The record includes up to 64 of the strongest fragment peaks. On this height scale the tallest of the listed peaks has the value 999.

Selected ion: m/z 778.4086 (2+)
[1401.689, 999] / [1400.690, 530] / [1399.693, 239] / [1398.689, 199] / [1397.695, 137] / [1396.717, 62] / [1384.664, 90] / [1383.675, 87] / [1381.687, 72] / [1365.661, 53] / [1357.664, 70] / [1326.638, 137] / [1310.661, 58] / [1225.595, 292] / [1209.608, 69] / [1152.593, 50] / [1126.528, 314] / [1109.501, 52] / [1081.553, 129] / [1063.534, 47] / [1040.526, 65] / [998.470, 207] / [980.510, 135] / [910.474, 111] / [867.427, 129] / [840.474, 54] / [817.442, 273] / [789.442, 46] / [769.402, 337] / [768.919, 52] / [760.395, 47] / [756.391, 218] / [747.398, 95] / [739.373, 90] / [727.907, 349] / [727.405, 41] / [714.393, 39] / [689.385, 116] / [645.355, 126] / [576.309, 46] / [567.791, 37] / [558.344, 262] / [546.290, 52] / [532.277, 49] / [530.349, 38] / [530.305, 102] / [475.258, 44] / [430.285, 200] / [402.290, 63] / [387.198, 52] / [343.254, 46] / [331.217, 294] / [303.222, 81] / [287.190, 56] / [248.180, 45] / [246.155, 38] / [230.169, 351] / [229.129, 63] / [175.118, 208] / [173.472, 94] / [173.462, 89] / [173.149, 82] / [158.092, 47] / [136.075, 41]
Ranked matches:
1) [TMT6plex]-TVQMQYTAGTAR (very high, 99%)
Modifications: a TMT 6/10/11-plex tag on the N-terminus
Error: -0.0 ppm
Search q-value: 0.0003
Protein's organism: Chaetomium thermophilum
Neutral mass: 1554.803 Da
Peak labels: 136.075 -> imm(Y); 158.092 -> y1-NH3; 175.118 -> y1; 229.129 -> y2-NH3; 230.169 -> intact tag; 246.155 -> y2; 303.222 -> a1; 331.217 -> b1; 387.198 -> y4-NH3; 402.290 -> a2; 430.285 -> b2; 475.258 -> y5; 530.349 -> a3; 558.344 -> b3; 576.309 -> y6; 689.385 -> b4; 739.373 -> y7; 769.402 -> precursor-H2O++; 789.442 -> a5; 817.442 -> b5; 867.427 -> y8; 980.510 -> b6; 998.470 -> y9; 1063.534 -> b7-H2O; 1081.553 -> b7; 1109.501 -> y10-NH3; 1126.528 -> y10; 1152.593 -> b8; 1209.608 -> b9; 1225.595 -> y11; 1310.661 -> b10; 1381.687 -> b11

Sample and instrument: Species of origin: Thermochaetoides thermophila. Sample conditions: strain: CGMCC 3.17990; material: mycelium; medium: CCM medium; time: 3 days growth; temperature: 30, 50 and 55 °C mixed in one TMT set; fraction: 1. Digestion enzyme: trypsin. These are HCD spectra acquired on Q Exactive Plus.